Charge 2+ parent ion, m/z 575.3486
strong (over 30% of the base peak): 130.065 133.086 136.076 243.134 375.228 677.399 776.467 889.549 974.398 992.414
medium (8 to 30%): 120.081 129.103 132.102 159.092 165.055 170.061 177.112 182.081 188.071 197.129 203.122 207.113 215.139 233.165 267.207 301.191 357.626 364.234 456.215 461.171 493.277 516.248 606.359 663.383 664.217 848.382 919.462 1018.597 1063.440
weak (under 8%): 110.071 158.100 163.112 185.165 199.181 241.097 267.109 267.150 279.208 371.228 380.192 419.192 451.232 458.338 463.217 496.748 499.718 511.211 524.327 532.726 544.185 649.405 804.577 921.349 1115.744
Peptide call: ILHEIAVLEL [0.80]; IIHEIAVLEL [0.20]
Marked peaks (best match): 110.071 -> imm H, 132.102 -> y_1, 199.181 -> a_2, 243.134 -> y_2-H2O, 364.234 -> b_3, 380.192 -> int(LHE), 451.232 -> int(HEIA), 493.277 -> b_4, 606.359 -> b_5, 649.405 -> a_6, 677.399 -> b_6, 776.467 -> b_7, 889.549 -> b_8, 1018.597 -> b_9

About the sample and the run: Organism(s): Homo sapiens. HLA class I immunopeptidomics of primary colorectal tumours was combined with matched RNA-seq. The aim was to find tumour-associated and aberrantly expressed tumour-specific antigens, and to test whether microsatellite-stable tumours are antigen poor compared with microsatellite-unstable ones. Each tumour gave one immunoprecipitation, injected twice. Sample preparation did not include digestion with a protease. Instrument = Orbitrap Ascend.